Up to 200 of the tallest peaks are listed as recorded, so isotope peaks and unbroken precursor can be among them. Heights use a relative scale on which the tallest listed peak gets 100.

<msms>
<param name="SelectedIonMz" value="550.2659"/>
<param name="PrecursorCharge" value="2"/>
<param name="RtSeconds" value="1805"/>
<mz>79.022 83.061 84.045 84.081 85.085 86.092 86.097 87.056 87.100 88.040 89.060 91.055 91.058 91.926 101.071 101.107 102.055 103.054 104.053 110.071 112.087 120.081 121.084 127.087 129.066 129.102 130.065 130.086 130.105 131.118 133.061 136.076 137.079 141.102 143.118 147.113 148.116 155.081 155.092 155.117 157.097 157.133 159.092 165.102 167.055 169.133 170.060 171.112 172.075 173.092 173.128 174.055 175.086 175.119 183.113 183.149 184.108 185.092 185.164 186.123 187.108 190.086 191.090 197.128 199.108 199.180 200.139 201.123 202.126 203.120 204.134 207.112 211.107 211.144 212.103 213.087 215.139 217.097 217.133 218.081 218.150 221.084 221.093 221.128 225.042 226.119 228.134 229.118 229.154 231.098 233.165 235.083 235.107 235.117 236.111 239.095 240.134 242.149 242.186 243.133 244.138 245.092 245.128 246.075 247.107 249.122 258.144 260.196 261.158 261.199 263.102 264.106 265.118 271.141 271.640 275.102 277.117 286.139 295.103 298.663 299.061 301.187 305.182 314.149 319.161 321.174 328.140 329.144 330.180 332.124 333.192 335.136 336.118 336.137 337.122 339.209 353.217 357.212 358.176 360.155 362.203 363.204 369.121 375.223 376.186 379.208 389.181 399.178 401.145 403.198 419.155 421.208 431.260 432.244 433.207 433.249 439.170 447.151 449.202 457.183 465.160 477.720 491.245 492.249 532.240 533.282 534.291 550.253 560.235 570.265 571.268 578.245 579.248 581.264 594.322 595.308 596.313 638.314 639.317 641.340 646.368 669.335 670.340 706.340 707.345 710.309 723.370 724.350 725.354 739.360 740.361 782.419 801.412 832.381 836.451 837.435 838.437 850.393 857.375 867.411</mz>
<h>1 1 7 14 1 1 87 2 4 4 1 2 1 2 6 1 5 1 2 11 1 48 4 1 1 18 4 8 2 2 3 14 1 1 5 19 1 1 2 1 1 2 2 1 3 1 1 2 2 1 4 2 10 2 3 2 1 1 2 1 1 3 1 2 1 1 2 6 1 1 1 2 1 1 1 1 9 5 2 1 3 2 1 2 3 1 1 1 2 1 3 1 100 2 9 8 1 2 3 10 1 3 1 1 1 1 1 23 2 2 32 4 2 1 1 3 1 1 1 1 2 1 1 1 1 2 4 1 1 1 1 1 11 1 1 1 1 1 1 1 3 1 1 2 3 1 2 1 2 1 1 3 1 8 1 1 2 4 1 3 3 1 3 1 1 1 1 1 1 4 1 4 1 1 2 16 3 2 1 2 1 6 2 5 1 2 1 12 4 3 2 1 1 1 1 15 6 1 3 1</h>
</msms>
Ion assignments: 235.107 is a2, 86.097 is Imm-L/I, 120.081 is Imm-F, 263.102 is b2, 260.196 is y2, 147.113 is y1, 129.102 is y1-H2O, 595.308 is y5, 837.435 is y7, 136.076 is Imm-Y, 84.081 is Imm-K-NH3, 724.350 is y6, 336.118 is int(YGN(deam)), 243.133 is int(LE), 215.139 is int(LE-CO), 236.111 is a2 M+1, 130.086 is y1-NH3, 432.244 is y4, 84.045 is Imm-E-H2O, 838.437 is y7 M+1, 201.123 is int(N(deam)I-CO), 102.055 is Imm-E, 706.340 is y6-H2O, 88.040 is a1, 87.100 is Imm-L/I M+1, 121.084 is Imm-F M+1, 264.106 is b2 M+1, 725.354 is y6 M+1, 376.186 is b3, 596.313 is y5 M+1, 465.160 is int(EYGN(deam)), 233.165 is int(FL-CO), 242.186 is y2-H2O, 245.092 is b2-H2O, 375.223 is y3, 130.105 is y1-H2O M+1, 261.199 is y2 M+1, 261.158 is int(FL), 137.079 is Imm-Y M+1, 707.345 is y6-H2O M+1, 286.139 is int(GN(deam)I), 449.202 is int(YGN(deam)I), 337.122 is int(YGN(deam)) M+1, 433.249 is y4 M+1, 221.093 is int(YG), 202.126 is int(N(deam)I-CO) M+1, 85.085 is Imm-K-NH3 M+1, 244.138 is int(LE) M+1, 358.176 is b3-H2O, 229.118 is int(N(deam)I), 148.116 is y1 M+1, 101.107 is Imm-K, 357.212 is y3-H2O
Leading candidate: DFLEYGN(deam)IK
Probability: 0.99
Alternatives: none close
Theoretical neutral mass: 1098.5233 Da; Matched intensity: 69%; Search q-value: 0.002; Source protein: D-3-phosphoglycerate dehydrogenase (Cthe_3035, A3DJV2); Organism: Acetivibrio thermocellus; Measured neutral mass: 1098.517 Da; Residues the ladder does not order: D1-F2

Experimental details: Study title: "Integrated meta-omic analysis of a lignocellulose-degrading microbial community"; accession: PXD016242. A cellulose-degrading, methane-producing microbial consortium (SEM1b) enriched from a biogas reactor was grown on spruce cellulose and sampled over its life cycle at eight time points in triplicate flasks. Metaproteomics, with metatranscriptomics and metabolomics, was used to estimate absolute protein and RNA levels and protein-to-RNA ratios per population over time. Sample details: organism: SEM1b microbial consortium (Ruminiclostridium thermocellum, Coprothermobacter proteolyticus, Methanothermobacter thermautotrophicus and others); material: cells from culture; medium: spruce cellulose medium; time: 13 h. Protein digestion was performed with trypsin. Instrument: Q Exactive (fragmentation by HCD).